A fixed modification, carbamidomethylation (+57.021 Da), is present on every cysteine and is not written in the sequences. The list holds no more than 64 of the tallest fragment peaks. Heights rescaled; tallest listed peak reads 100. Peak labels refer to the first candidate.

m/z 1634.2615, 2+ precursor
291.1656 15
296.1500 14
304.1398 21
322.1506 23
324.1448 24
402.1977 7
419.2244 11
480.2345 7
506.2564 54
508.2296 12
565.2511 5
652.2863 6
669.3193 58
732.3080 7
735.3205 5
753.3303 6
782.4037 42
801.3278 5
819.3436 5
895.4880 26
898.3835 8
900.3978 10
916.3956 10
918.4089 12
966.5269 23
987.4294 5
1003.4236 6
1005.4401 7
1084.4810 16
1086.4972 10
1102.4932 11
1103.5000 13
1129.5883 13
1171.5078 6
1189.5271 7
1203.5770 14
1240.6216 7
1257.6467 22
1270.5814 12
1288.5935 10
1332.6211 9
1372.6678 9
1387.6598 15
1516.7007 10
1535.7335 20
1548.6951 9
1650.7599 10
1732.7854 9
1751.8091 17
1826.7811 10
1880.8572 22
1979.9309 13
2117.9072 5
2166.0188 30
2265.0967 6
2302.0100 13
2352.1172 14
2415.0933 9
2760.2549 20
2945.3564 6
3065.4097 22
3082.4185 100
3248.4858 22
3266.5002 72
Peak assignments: y3 at 291.1656; y4 at 419.2244; y5 at 506.2564; y6 at 669.3193; y7 at 782.4037; y8 at 895.4880; y9 at 966.5269; y10 at 1129.5883; y11 at 1257.6467; y12 at 1372.6678; y13 at 1535.7335; y14 at 1650.7599; y15 at 1751.8091; y16 at 1880.8572; y17 at 1979.9309; y19 at 2166.0188; y20 at 2265.0967; y21 at 2352.1172; b3 at 322.1506; b4 at 508.2296; b5 at 565.2511; b6 at 652.2863; b7 at 753.3303; b8 at 916.3956; b9 at 1003.4236; b10 at 1102.4932; b11 at 1189.5271; b12 at 1288.5935; b13 at 1387.6598; b14 at 1516.7007; b16 at 1732.7854; b20 at 2302.0100; y4-NH3 at 402.1977; y11-NH3 at 1240.6216; y27-H2O at 3065.4097; b3-H2O at 304.1398; b7-H2O at 735.3205; b8-H2O at 898.3835; b10-H2O at 1084.4810; b11-H2O at 1171.5078; b12-H2O at 1270.5814; a4 at 480.2345; internal HW-CO at 296.1500; internal HW at 324.1448; b10 iso1 at 1103.5000
Shortlist:
1) SPHWGSTYSVSVVETDYDQYALLYSQGSK | very strong
PTMs: none
Precursor error: +1.2 ppm
Cleavages seen: 24 of 28
Species: Homo sapiens
Precursor neutral mass: 3266.508 Da
Stretches of unproven order: S1-H3, G27-K29

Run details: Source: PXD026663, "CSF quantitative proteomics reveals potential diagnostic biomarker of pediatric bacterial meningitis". The origin of the sample is Homo sapiens. Label-free proteomics of cerebrospinal fluid from children with bacterial meningitis, viral meningitis and non-infected hospital controls. The aim is to find proteins that distinguish bacterial meningitis from the other groups as diagnostic biomarkers. Experimental condition: material: cerebrospinal fluid. The digestion used trypsin. Note that the instrument was Q Exactive. Fragment peaks have been charge-reduced to 1+ wherever their charge could be determined.